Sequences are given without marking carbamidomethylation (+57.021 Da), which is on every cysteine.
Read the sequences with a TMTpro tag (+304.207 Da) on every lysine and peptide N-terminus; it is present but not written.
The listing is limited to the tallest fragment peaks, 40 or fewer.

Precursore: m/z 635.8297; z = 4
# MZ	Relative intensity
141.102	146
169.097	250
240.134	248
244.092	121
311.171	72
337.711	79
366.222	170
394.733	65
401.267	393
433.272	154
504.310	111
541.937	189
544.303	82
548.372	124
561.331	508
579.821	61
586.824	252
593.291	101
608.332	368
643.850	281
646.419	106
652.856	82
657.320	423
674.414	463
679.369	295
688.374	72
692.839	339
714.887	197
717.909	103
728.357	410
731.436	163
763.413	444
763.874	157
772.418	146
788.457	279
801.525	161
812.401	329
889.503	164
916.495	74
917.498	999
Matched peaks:
141.102: int(PA-CO)
169.097: int(PA)
240.134: int(PAA)
244.092: int(GGE)
311.171: int(PAAA)
401.267: y4++
433.272: b1
504.310: b2
541.937: y13+++
544.303: b3-NH3
548.372: y2
561.331: b3
579.821: y8-H3PO4++
593.291: y7++
608.332: y9-H3PO4++
643.850: y10-H3PO4++
646.419: a4
657.320: y9++
674.414: b4
679.369: y11-H3PO4++
692.839: y10++
714.887: y12-H3PO4++
728.357: y11++
731.436: b5
763.413: y13-H3PO4++
763.874: y12++
788.457: b6
801.525: y4
812.401: y13++
889.503: a7
917.498: b7
Best match: QAGIGGEPAAAGAGCS(ph)PRPK
Confidence in the match: confident, 99%
Modified residues: phosphorylation on S16
Mass error: +1.3 ppm
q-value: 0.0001
Protein: Male-specific lethal 1 homolog (MSL1, Q68DK7)
Protein positions: 111-130
Organism: Homo sapiens

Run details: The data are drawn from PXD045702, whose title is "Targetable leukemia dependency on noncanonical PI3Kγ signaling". The specimen is from Homo sapiens. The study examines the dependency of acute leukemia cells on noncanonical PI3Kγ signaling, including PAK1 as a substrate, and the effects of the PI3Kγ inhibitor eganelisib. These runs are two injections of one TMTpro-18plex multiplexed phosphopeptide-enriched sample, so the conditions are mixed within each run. Sample details: extract: phosphopeptide enrichment (Fe-NTA). Enzymatic digestion was performed using trypsin. Note that the data were acquired on Orbitrap Fusion Lumos with HCD fragmentation.